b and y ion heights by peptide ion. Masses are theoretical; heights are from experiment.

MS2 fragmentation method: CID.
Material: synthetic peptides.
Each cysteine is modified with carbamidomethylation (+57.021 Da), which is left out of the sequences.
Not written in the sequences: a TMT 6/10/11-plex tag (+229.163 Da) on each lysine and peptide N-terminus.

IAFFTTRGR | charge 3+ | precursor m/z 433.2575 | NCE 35
(175.119 700) y1; (194.624 100) y3++; (232.140 1100) y2; (245.148 500) y4++; (295.672 500) y5++; (343.254 1100) b1; (369.206 400) y6++; (388.242 200) y3; (414.291 4399) b2; (442.741 500) y7++
(478.259 2400) y8++; (489.289 600) y4; (533.816 1600) b7++; (561.360 10000) b3; (562.327 5698) b8++; (590.337 600) y5; (708.428 2400) b4; (737.405 300) y6; (809.476 300) b5

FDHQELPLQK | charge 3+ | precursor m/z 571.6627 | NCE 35
(309.213 100) y3++; (315.166 100) b3++; (357.739 3701) y4++; (376.276 1500) y1; (377.239 300) b1; (379.195 1801) b4++; (414.281 800) y5++; (443.716 10000) b5++; (492.266 700) b2; (500.258 8999) b6++
(504.334 3101) y2; (542.832 200) y7++; (548.785 1300) b7++; (605.327 1200) b8++; (611.361 200) y8++; (617.418 1000) y3; (629.324 1500) b3; (669.356 900) b9++; (714.471 10000) y4; (757.383 200) b4
(827.555 600) y5; (886.426 600) b5; (956.598 200) y6; (999.510 2600) b6

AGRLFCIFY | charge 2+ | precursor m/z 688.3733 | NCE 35
(301.207 200) b1; (314.211 100) b4++; (329.150 900) y2; (387.745 300) b5++; (467.760 2800) b6++; (509.763 200) y7++; (514.330 200) b3; (524.302 4700) b7++; (597.836 10000) b8++; (627.414 100) b4
(774.482 400) b5; (934.513 300) b6; (1047.597 1500) b7; (1075.539 500) y8; (1194.666 300) b8

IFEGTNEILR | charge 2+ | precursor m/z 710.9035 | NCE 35
(288.203 300) y2; (343.254 3501) b1; (401.287 2200) y3; (490.323 2100) b2; (530.330 500) y4; (539.780 500) y9++; (619.365 4900) b3; (644.373 500) y5; (676.387 900) b4; (745.420 500) y6
(777.434 1200) b5; (802.442 6201) y7; (891.477 1400) b6; (931.484 2600) y8; (1020.520 6099) b7; (1078.553 10000) y9; (1133.604 3101) b8; (1246.688 3000) b9

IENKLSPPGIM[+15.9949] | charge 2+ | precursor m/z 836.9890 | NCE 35
(343.254 400) b1; (433.212 800) y4; (472.297 800) b2; (528.845 600) b5++; (530.264 4900) y5; (544.323 200) y8++; (572.361 1700) b6++; (586.340 300) b3; (617.296 500) y6; (620.887 400) b7++
(669.413 200) b8++; (697.924 3201) b9++; (730.380 100) y7; (754.466 9199) b10++; (943.598 700) b4; (1056.682 2100) b5; (1087.638 100) y8; (1143.714 10000) b6; (1201.681 400) y9; (1240.767 100) b7
(1330.724 300) y10; (1507.925 100) b10

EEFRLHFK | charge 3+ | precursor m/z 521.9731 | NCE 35
(330.705 1519) y3++; (359.213 1140) b1; (376.276 2279) y1; (387.247 886) y4++; (396.216 2913) b4++; (452.758 506) b5++; (465.298 253) y5++; (488.255 6582) b2; (538.832 10000) y6++; (594.822 1393) b7++
(603.353 2786) y7++; (635.324 506) b3; (660.403 1393) y3; (773.487 1140) y4

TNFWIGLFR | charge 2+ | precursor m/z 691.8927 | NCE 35
(303.192 1538) y5++; (322.187 769) y2; (331.218 3076) b1; (445.261 3076) b2; (492.293 3845) y4; (526.787 1538) y8++; (592.329 6924) b3; (605.377 3845) y5; (778.409 10000) b4; (791.456 4614) y6
(891.493 9229) b5; (938.525 4614) y7; (948.514 9229) b6; (1052.568 6152) y8; (1061.598 9229) b7; (1208.667 5386) b8

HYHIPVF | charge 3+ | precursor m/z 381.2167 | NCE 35
(166.086 1700) y1; (265.155 100) y2; (334.179 200) b3++; (362.207 500) y3; (390.721 1600) b4++; (439.248 300) b5++; (475.292 200) y4; (488.782 10000) b6++; (530.292 200) b2

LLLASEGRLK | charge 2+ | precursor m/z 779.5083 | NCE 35
(343.254 4644) b1; (376.276 5000) y1; (456.338 6431) b2; (459.782 357) y6++; (489.360 1786) y2; (535.332 1786) b8++; (551.843 357) y8++; (569.422 6431) b3; (591.874 1071) b9++; (608.385 714) y9++
(640.460 4644) b4; (645.461 714) y3; (702.482 10000) y4; (727.492 1786) b5; (831.525 1071) y5; (856.534 3572) b6; (913.556 357) b7; (918.557 5713) y6; (989.594 7500) y7; (1069.657 2142) b8
(1102.678 6069) y8; (1182.741 3215) b9; (1215.762 6069) y9

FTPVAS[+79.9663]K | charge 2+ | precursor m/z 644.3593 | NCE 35
(357.193 200) y4++; (376.276 10000) y1; (377.239 5698) b1; (478.286 5801) b2; (543.274 2700) y2; (575.339 700) b3; (614.311 2600) y3; (674.407 1300) b4; (713.380 2300) y4; (745.445 1200) b5
(810.432 2900) y5; (911.480 2700) y6; (912.443 1899) b6

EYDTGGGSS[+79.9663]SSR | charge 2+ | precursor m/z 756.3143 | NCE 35
(262.151 200) y2; (349.183 1200) y3; (359.213 900) b1; (387.643 200) y8++; (438.166 400) y9++; (495.680 200) y10++; (516.181 200) y4; (522.276 500) b2; (603.213 100) y5; (637.303 9902) b3
(660.235 800) y6; (717.256 3101) y7; (738.351 10000) b4; (774.278 700) y8; (795.372 700) b5; (852.394 700) b6; (875.325 4199) y9; (909.415 500) b7; (990.352 300) y10; (996.447 300) b8
(1153.416 400) y11; (1337.510 200) b11

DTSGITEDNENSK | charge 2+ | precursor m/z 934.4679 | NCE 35
(345.197 2100) b1; (376.276 1200) y1; (446.245 700) b2; (463.308 1300) y2; (532.757 100) y7++; (533.277 1000) b3; (577.351 2300) y3; (590.298 3000) b4; (703.382 3601) b5; (706.393 1000) y4
(762.373 400) y12++; (804.430 1700) b6; (820.436 10000) y5; (1048.500 8599) b8; (1064.506 1600) y7; (1162.542 800) b9; (1165.553 4500) y8; (1278.637 700) y9; (1291.585 1700) b10; (1335.659 1400) y10
(1405.628 1000) b11; (1422.691 1100) y11; (1492.660 800) b12; (1523.739 1801) y12

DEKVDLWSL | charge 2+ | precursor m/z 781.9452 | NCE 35
(345.197 1200) b1; (465.787 300) b4++; (474.240 500) b2; (523.300 10000) b5++; (579.842 2100) b6++; (633.324 100) y5; (672.882 3799) b7++; (716.398 2400) b8++; (831.498 100) b3; (930.566 200) b4
(1045.593 400) b5; (1089.651 400) y7; (1158.677 300) b6; (1218.693 1000) y8

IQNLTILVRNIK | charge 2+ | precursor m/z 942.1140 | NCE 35
(343.254 1569) b1; (376.276 10000) y1; (471.313 1569) b2; (489.360 1372) y2; (542.874 392) y7++; (585.356 2549) b3; (593.398 196) y8++; (603.403 1176) y3; (640.916 980) b9++; (649.940 588) y9++
(697.938 980) b10++; (698.440 2940) b4; (754.480 784) b11++; (759.504 2940) y4; (770.990 1569) y11++; (799.488 2549) b5; (858.572 3529) y5; (912.572 3529) b6; (971.656 2549) y6; (1025.656 2157) b7
(1084.740 1569) y7; (1124.724 1176) b8; (1185.788 3137) y8; (1280.825 588) b9; (1298.872 1764) y9; (1394.868 588) b10; (1412.915 1569) y10; (1507.952 1176) b11; (1540.974 7840) y11